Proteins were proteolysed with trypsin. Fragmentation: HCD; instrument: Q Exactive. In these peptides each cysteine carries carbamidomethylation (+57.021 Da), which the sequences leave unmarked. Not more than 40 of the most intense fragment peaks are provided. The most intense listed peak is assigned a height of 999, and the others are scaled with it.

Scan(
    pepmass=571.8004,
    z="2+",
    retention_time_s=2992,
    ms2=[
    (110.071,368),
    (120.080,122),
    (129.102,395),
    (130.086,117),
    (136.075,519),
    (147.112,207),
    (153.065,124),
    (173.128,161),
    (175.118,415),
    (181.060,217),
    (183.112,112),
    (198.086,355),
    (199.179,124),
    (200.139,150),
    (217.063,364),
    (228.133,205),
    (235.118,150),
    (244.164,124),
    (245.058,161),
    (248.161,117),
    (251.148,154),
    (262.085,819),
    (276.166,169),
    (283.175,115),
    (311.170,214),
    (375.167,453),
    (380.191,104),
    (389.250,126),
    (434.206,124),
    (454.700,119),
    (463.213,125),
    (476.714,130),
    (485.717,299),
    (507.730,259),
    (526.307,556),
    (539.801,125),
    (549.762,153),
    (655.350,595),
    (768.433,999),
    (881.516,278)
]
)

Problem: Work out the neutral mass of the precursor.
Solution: 1141.586 Da, where the mass equals 2 times (m/z − 1.00728).

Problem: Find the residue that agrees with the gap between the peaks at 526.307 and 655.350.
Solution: Difference 129.043, in line with glutamate (E) (residue mass 129.043).

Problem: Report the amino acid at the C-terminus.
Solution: R = arginine.

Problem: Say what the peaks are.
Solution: {"y1 +R": 175.118, "y2 +T": 276.166, "y3 +L": 389.250, "y4 +H": 526.307, "y5 +E": 655.350, "y6 +I": 768.433, "y7 +I": 881.516, "b2 +M(+15.99)N": 262.085, "b3 +I": 375.167, "b2-CH4SO": 198.086, "b2-NH3": 245.058, "b3-CH4SO": 311.170, "prec-CH4SO^2": 539.801, "int(NI-CO)": 200.139, "int(NI)": 228.133, "int(HL)": 251.148, "int(IEH)": 380.191, "Imm-H": 110.071}

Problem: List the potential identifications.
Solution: M(+15.99)NIIEHLTR (confidence 99%)